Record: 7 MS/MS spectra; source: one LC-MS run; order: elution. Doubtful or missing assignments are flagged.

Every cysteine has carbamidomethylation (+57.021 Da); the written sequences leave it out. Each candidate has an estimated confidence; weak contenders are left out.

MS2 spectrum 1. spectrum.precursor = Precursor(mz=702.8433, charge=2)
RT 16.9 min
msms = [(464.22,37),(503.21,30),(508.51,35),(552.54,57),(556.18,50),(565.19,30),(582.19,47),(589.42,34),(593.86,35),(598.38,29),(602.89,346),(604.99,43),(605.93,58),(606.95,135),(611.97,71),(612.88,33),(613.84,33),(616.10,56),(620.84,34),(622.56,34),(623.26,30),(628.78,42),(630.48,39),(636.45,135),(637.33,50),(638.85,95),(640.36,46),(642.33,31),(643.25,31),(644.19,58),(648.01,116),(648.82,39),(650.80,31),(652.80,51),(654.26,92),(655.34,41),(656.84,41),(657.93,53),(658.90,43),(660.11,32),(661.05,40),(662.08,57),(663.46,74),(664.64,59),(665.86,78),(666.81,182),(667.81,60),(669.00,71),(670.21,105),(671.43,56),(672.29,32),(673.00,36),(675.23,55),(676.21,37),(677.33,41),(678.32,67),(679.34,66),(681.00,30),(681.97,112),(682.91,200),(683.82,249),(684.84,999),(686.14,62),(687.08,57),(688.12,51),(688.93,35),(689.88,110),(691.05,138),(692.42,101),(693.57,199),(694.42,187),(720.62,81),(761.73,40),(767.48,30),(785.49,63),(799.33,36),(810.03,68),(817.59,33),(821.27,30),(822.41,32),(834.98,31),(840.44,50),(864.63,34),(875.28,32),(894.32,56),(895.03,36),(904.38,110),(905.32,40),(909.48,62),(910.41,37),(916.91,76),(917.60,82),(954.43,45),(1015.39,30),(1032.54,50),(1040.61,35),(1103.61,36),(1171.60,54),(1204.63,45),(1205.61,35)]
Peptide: TVTAQSDHTVMSK (0.99)
Mods: none | Monoisotopic mass: 1403.6715 Da | Share of listed intensity explained: 12%
Peak annotations: y4 464.22, y11²⁺ 602.89, y7-H2O 799.33, b8-H2O 822.41, b8 840.44, y8 904.38, y8 13C 905.32, y9 1032.54, b10 1040.61, y10 1103.61, b11 1171.60, y11 1204.63, y11 13C 1205.61

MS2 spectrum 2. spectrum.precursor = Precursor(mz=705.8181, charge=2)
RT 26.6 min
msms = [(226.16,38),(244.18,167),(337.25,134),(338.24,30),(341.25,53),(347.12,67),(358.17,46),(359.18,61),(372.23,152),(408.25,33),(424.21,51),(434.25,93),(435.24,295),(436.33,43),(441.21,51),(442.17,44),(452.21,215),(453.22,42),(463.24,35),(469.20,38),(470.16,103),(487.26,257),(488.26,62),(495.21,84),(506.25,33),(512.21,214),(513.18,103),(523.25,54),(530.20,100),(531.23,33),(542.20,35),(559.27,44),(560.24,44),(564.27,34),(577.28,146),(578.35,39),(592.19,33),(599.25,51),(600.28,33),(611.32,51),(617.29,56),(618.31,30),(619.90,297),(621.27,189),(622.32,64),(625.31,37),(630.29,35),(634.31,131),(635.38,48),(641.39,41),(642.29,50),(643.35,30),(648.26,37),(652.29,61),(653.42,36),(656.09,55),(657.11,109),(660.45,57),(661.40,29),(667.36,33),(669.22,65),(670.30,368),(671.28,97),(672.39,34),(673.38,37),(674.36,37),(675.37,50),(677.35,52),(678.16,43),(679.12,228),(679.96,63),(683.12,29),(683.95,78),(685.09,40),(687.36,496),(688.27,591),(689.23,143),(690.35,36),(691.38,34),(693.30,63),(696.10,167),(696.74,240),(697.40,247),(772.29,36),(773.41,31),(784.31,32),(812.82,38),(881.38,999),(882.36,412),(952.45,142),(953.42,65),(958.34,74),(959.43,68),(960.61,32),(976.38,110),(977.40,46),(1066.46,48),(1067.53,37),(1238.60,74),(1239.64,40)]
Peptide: ATN[Deamidated]GNAPYGEPYR (0.95)
Mods: deamidation on N3 | Monoisotopic mass: 1409.6212 Da | Share of listed intensity explained: 40%
Peak annotations: y3 435.24, y3 13C 436.33, b6-H2O 512.21, b6 530.20, b6 13C 531.23, y4 564.27, a7 599.25, y11²⁺ 619.90, y5 621.27, y5 13C 622.32, y12²⁺ 670.30, p-H2O²⁺ 696.74, b8-H2O 772.29, y6 784.31, y7 881.38, y7 13C 882.36, y8 952.45, y8 13C 953.42, b10-H2O 958.34, b10 976.38, b10 13C 977.40, y9 1066.46, y9 13C 1067.53, y11 1238.60, y11 13C 1239.64

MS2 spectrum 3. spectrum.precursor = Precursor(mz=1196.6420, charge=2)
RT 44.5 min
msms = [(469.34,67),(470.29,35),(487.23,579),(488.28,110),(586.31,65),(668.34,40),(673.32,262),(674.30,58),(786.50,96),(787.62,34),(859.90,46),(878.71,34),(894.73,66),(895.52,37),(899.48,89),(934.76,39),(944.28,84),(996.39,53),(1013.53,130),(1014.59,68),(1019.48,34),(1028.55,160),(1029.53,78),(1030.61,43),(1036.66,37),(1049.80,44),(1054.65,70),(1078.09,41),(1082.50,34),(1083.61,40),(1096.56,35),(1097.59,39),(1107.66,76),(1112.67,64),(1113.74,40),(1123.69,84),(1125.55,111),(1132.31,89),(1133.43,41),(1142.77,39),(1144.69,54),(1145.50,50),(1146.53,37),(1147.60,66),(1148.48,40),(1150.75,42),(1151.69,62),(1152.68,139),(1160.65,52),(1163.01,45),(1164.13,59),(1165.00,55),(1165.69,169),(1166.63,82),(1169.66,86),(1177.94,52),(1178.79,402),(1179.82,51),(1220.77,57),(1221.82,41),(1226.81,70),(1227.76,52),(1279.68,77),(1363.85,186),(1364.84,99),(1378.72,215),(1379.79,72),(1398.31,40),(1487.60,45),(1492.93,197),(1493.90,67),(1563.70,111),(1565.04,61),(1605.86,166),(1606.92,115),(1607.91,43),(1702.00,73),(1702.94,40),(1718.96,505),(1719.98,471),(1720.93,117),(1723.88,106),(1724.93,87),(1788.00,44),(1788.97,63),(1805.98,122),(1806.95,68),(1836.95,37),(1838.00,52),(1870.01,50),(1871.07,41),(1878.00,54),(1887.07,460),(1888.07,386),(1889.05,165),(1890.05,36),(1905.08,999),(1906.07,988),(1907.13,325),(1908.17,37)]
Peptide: KLIEALCAEHNVNLISVPENK with an M+1 precursor (0.99)
Mods: only the fixed ones | Monoisotopic mass: 2390.2628 Da | Share of listed intensity explained: 71%
Peak annotations: y4-H2O 469.34, y4 487.23, y4 13C 488.28, y5 586.31, b6 668.34, y6 673.32, y6 13C 674.30, y7 786.50, y7 13C 787.62, b8 or y8 899.48, y9 1013.53, y9 13C 1014.59, b9 1028.55, b9 13C 1029.53, y10 1112.67, y10 13C 1113.74, y20²⁺ 1132.31, b10-H2O 1147.60, b10-H2O 13C 1148.48, b10 1165.69, b10 13C 1166.63, y11 1226.81, y11 13C 1227.76, b11 1279.68, y12 1363.85, y12 13C 1364.84, b12 1378.72, b12 13C 1379.79, y13 1492.93, y13 13C 1493.90, y14 1563.70, b14 1605.86, b14 13C 1606.92, b15-NH3 1702.00, b15-NH3 13C 1702.94, b15 1718.96, b15 13C 1719.98, y15 1723.88, y15 13C 1724.93, b16-H2O 1788.00, b16-NH3 1788.97, b16 1805.98, b16 13C 1806.95, y16 1836.95, y16 13C 1838.00, b17-H2O 1887.07, b17-H2O 13C 1888.07, b17 1905.08, b17 13C 1906.07

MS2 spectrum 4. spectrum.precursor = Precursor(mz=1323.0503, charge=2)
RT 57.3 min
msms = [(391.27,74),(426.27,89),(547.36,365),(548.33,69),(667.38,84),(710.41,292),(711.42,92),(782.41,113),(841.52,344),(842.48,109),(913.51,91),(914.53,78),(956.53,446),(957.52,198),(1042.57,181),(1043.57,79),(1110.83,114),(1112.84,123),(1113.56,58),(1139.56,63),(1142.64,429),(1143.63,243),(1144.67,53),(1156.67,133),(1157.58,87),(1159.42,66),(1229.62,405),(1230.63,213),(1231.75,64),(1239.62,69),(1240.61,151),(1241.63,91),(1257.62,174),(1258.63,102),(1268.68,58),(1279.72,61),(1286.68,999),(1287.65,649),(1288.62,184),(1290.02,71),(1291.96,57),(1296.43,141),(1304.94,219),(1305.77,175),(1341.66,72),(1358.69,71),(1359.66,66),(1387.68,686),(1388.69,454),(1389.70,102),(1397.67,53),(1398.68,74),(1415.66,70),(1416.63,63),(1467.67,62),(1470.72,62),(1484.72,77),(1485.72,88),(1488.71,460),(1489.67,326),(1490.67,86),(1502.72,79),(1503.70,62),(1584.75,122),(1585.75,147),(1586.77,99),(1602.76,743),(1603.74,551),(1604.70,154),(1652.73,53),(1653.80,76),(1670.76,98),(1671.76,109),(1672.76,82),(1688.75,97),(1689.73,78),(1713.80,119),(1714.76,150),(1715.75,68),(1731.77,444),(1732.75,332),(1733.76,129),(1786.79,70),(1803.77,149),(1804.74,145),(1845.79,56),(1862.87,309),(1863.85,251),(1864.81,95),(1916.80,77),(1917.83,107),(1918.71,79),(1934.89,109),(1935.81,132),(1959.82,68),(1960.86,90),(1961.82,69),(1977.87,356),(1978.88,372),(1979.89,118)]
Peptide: YFDLQDMENTTGSWDMYGVDEK with an M+1 precursor (0.99)
Mods: none | Monoisotopic mass: 2643.0781 Da | Share of listed intensity explained: 86%
Peak annotations: y3 391.27, b3 426.27, y5 547.36, y5 13C 548.33, b5 667.38, y6 710.41, y6 13C 711.42, b6 782.41, y7 841.52, y7 13C 842.48, b7 913.51, y8 956.53, y8 13C 957.52, b8 1042.57, b8 13C 1043.57, b9-NH3 1139.56, y9 1142.64, y9 13C 1143.63, b9 1156.67, b9 13C 1157.58, y10 1229.62, y10 13C 1230.63, b10-H2O 1239.62, b10-NH3 1240.61, b10-NH3 13C 1241.63, b10 1257.62, b10 13C 1258.63, y11-H2O 1268.68, y11 1286.68, y11 13C 1287.65, b11-NH3 1341.66, b11 1358.69, b11 13C 1359.66, y12 1387.68, y12 13C 1388.69, b12-H2O 1397.67, b12-NH3 1398.68, b12 1415.66, b12 13C 1416.63, y13-H2O 1470.72, b13-H2O 1484.72, b13-NH3 1485.72, y13 1488.71, y13 13C 1489.67, b13 1502.72, b13 13C 1503.70, y14-H2O 1584.75, y14-NH3 1585.75, y14-NH3 13C 1586.77, y14 1602.76, y14 13C 1603.74, b14-H2O 1670.76, b14-NH3 1671.76, b14-NH3 13C 1672.76, b14 1688.75, b14 13C 1689.73, y15-H2O 1713.80, y15-NH3 1714.76, y15-NH3 13C 1715.75, y15 1731.77, y15 13C 1732.75, b15-NH3 1786.79, b15 1803.77, b15 13C 1804.74, y16-NH3 1845.79, y16 1862.87, y16 13C 1863.85, b16-H2O 1916.80, b16-NH3 1917.83, b16-NH3 13C 1918.71, b16 1934.89, b16 13C 1935.81, y17-H2O 1959.82, y17-NH3 1960.86, y17-NH3 13C 1961.82, y17 1977.87, y17 13C 1978.88

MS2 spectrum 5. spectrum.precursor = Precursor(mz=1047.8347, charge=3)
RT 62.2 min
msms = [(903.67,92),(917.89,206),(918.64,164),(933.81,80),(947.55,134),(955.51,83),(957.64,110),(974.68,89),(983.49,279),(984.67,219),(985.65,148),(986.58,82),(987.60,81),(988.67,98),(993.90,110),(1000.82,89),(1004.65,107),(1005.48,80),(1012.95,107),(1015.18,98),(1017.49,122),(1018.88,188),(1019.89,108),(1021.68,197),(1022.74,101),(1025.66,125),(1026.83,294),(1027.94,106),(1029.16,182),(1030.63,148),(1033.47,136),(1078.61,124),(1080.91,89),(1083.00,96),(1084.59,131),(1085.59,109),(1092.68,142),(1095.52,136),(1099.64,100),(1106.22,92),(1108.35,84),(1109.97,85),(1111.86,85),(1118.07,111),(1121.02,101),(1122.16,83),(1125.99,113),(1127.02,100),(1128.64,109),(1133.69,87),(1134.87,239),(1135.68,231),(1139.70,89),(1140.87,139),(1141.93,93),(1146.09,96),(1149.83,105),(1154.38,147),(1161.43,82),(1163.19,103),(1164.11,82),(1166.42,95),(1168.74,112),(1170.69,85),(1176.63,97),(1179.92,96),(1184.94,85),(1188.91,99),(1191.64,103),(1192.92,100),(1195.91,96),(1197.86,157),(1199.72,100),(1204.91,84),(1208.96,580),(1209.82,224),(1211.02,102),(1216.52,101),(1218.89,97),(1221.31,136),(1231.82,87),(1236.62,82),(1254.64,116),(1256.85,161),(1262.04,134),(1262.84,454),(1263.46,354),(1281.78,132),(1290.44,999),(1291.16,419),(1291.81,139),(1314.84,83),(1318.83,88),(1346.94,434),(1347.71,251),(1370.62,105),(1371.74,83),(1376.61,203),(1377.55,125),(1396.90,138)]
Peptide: GYEVIYFTDVLDEYVMGHLLDYDDKK with an M+1 precursor (0.50)
Peak annotations: y20²⁺ 1208.96, y21²⁺ 1290.44, y22²⁺ 1346.94

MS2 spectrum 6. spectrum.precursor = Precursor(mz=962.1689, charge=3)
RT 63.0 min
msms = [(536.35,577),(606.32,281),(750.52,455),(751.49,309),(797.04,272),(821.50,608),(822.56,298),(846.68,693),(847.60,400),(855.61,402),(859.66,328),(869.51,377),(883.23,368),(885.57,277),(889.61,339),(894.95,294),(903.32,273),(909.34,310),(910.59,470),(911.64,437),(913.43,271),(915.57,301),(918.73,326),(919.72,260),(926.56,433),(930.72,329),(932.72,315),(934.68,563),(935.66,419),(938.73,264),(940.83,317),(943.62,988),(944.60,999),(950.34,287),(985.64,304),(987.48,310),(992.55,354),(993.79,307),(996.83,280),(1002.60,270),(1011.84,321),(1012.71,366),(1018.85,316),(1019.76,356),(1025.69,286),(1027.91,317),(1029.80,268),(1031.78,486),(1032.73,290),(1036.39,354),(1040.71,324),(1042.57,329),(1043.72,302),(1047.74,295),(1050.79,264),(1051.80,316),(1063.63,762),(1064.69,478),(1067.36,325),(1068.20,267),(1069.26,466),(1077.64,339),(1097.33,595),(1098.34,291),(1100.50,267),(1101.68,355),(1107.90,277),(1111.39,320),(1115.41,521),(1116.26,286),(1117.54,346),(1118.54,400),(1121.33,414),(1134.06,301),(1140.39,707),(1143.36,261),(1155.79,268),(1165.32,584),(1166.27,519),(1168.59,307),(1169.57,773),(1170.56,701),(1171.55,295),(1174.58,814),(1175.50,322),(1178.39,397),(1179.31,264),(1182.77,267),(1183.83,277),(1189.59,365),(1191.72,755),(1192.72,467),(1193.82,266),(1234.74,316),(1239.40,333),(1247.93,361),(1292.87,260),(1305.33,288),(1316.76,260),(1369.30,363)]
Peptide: KTVVDIDGDGSFLMNVQELATIFIEK with an M+2 precursor (0.98)
Mods: none | Monoisotopic mass: 2881.4783 Da | Share of listed intensity explained: 26%
Peak annotations: y4 536.35, y6 750.52, b15²⁺ 797.04, y7 821.50, y7 13C 822.56, b16²⁺ 846.68, b17²⁺ 910.59, y8 934.68, y8 13C 935.66, b9 943.62, b19²⁺ 1031.78, y19-H2O²⁺ 1047.74, y9 1063.63, y9 13C 1064.69, b20²⁺ 1067.36, b21²⁺ 1117.54, y10 1191.72, y10 13C 1192.72, b12 1234.74, b23²⁺ 1247.93

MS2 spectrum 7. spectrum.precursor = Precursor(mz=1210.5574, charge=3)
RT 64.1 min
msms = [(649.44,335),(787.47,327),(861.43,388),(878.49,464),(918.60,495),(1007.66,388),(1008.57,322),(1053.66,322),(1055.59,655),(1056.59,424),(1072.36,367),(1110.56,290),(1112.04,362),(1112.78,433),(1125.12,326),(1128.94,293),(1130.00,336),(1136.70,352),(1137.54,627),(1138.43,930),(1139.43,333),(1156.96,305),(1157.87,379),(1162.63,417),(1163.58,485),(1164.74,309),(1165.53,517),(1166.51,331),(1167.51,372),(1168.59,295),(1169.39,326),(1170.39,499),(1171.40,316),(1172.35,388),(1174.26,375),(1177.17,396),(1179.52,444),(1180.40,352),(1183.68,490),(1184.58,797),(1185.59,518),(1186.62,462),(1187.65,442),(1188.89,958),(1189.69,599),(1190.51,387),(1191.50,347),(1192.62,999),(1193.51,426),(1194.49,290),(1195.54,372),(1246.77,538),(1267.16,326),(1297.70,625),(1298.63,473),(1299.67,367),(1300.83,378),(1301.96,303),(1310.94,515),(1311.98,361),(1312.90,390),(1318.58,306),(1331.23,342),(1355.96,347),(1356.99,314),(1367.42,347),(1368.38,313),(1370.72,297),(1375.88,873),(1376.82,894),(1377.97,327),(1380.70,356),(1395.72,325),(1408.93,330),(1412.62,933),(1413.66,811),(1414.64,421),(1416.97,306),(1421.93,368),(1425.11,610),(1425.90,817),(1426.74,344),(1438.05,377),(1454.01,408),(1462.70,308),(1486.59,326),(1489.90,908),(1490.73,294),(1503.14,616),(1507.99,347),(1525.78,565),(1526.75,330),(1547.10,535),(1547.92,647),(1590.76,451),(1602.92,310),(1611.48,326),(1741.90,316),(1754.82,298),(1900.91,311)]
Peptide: MYIQDKVEEYADEIFDLLDN[Deamidated]GAHMYFCGLK with an M+1 precursor (0.75); or MYIQDKVEEYADEIFDLLDNGAHMYFCGLK with an M+2 precursor (0.05)
Peak annotations, taking the likeliest candidate: y6 787.47, y7 918.60, b8 1007.66, y8 1055.59, y8 13C 1056.59, y19²⁺ 1130.00, b9 1136.70, y20²⁺ or y10-H2O 1165.53, y10 1183.68, b11 1370.72, b24²⁺ 1421.93, y24²⁺ 1425.90, y25²⁺ 1489.90, y27²⁺ 1611.48, b29²⁺ 1741.90, y15 1754.82

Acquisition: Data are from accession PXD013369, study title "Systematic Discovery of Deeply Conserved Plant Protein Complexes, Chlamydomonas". The sample was prepared from Chlamydomonas reinhardtii. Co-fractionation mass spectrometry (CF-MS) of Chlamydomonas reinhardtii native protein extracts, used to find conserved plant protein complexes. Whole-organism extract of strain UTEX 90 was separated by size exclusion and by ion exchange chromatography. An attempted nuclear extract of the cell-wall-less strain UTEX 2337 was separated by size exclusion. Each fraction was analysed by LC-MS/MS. The digestion used trypsin. Fragmentation method: CID. Expect fragment mass errors of up to 0.5 m/z.